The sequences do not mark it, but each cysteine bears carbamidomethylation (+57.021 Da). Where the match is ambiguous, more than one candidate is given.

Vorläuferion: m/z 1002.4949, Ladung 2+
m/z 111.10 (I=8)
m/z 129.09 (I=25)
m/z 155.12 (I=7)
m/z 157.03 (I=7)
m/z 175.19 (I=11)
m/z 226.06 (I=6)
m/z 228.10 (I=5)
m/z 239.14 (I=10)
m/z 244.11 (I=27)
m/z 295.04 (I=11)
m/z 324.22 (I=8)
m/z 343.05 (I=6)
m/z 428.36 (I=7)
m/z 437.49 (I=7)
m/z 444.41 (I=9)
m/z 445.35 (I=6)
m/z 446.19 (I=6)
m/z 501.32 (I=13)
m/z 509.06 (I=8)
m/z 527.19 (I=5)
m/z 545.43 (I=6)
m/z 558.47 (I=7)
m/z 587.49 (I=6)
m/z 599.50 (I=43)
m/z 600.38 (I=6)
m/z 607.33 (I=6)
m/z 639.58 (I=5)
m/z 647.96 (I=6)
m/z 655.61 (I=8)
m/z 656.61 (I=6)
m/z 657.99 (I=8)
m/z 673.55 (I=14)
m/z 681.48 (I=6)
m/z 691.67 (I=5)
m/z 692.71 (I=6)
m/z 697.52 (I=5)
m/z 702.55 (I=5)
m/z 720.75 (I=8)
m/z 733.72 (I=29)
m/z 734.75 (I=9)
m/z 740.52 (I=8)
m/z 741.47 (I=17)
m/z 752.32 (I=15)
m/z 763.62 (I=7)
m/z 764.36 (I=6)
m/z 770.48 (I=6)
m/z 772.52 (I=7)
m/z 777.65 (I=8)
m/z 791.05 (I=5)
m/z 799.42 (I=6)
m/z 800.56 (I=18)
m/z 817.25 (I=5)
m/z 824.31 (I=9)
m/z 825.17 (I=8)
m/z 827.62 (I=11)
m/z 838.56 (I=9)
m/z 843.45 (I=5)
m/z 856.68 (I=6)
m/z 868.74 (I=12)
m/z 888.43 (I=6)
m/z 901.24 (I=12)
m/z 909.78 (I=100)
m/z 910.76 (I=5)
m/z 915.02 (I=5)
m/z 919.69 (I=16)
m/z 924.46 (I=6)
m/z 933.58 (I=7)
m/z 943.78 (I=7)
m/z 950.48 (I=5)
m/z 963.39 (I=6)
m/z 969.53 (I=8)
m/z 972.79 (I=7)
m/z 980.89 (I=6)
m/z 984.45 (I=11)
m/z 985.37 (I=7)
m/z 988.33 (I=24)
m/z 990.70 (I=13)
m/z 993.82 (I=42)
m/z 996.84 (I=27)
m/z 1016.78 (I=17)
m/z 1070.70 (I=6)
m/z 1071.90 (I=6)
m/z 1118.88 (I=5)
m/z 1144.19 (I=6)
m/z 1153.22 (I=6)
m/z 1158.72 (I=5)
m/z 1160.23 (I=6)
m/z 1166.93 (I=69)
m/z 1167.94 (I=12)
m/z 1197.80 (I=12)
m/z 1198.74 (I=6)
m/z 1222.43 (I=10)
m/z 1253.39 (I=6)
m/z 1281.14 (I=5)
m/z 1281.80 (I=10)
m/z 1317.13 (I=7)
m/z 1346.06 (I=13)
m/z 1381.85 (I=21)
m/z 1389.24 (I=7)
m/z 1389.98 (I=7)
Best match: ADHIVSSYDTDLENLRR - secure, 99%
Modified residues: none
Molecular formula: C84H134N26O31
Error: +2.2 ppm
Cleavages seen: 9 of 16
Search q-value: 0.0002
From protein: Phosphate-specific transport system accessory protein PhoU (phoU, A0A1S1P8I1)
Location: 2-18
Protein's organism: Methylorubrum extorquens
Order not shown by the fragments: A1-D2, I4-S6, Y8-D9, T10-D11, L12-E13, L15-R16
Annotated peaks: y1 175.19 | y3 444.41 | y4 558.47 | y6 800.56 | y8 1016.78 | y10 2+ 647.96 | y11 1381.85 | y15 2+ 909.78 | b3 324.22 | b9 988.33 | precursor-H2O 2+ 993.82

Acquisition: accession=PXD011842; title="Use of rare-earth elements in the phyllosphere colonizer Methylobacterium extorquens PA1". Species of origin: Methylorubrum extorquens PA1. The enzyme used for digestion was trypsin. Setup: Orbitrap Fusion, HCD. The fragment scans are low resolution (about ±0.5 m/z).